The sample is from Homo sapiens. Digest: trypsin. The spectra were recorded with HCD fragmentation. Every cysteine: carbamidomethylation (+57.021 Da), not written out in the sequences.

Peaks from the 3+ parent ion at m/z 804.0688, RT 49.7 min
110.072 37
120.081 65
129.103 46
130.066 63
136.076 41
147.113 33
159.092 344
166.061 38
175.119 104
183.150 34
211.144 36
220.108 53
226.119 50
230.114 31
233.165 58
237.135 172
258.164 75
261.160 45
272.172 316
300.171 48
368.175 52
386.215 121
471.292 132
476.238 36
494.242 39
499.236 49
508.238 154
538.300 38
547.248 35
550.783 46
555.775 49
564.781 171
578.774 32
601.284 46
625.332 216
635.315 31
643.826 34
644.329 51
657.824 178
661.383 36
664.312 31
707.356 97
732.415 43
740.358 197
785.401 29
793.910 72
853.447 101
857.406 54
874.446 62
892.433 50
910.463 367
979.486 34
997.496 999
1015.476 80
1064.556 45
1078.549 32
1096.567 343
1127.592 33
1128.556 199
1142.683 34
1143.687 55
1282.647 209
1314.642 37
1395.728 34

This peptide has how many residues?
It has 21 residues.

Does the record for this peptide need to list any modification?
Yes, report oxidation on M7.

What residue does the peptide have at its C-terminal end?
That is arginine (R).

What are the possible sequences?
VHMKDVM[Oxidation]SALWVSGLDSSYLR, 95%; VHM[Oxidation]KDVMSALWVSGLDSSYLR, 5%
The doubt is over which residue is modified.

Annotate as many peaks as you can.
110.07 → imm(H)
136.08 → imm(Y)
159.09 → imm(W)
175.12 → y1
237.14 → b2
300.17 → internal LW
368.18 → b3
499.24 → b9-H2O++
508.24 → b9++
538.30 → y4
555.78 → b10-H2O++
564.78 → b10++
625.33 → y5
657.82 → b11++
707.36 → b12++
740.36 → y6
853.45 → y7
857.41 → b7
910.46 → y8
979.49 → y9-H2O
997.50 → y9
1015.48 → b9
1064.56 → b10-CH4SO
1078.55 → y10-H2O
1096.57 → y10
1128.56 → b10
1282.65 → y11
1314.64 → b11
1395.73 → y12